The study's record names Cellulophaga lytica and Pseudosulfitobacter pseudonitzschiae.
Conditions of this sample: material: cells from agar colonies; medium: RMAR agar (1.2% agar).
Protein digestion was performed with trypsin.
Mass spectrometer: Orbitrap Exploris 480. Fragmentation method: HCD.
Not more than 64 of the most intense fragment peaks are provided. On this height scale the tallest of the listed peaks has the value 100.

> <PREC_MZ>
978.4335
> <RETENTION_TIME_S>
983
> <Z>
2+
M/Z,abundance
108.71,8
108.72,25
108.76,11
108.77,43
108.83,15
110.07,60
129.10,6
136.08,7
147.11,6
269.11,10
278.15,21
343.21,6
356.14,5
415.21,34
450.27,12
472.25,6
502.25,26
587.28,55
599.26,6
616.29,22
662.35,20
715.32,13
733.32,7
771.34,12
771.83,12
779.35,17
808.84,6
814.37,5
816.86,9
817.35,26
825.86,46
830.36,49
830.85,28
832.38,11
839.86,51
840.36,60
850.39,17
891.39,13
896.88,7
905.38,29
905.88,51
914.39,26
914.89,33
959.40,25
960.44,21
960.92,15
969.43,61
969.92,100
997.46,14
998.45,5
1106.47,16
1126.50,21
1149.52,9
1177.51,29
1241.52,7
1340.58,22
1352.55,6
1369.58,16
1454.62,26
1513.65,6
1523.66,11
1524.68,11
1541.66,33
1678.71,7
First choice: VSREDQDEFAYNSHMK
Estimated confidence: 99%
Chemical formula: C82H122N24O30S; Calculated mass: 1954.8479 Da; Intensity explained: 72%; Bonds covered: 13 of 15; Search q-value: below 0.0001; Protein match: Acetyl-CoA acetyltransferase (Celly_2544, F0RIL7); Stretches of unproven order: V1-R3
Labelled peaks:
  147.11 y1+
  278.15 y2+
  415.21 y3+
  502.25 y4+
  616.29 y5+
  779.35 y6+
  850.39 y7+
  997.46 y8+
  1126.50 y9+
  1241.52 y10+
  1369.58 y11+
  343.21 b3+
  472.25 b4+
  587.28 b5+
  830.36 b7+
  959.40 b8+
  1106.47 b9+
  1177.51 b10+
  1340.58 b11+
  1454.62 b12+
  1541.66 b13+
  1678.71 b14+
  839.86 b14++
  905.38 b15++
  129.10 y1-H2O+
  599.26 y5-NH3+
  832.38 y7-H2O+
  1352.55 y11-NH3+
  1523.66 b13-H2O+
  830.85 b14-H2O++
  896.88 b15-NH3++
  1149.52 a10+
  1513.65 a13+
  969.43 precursor-H2O++
  969.92 precursor-NH3++
  269.11 int(HM)
  356.14 int(SHM)
  110.07 Imm-H
  136.08 Imm-Y
  840.36 b14++ iso1
  905.88 b15++ iso1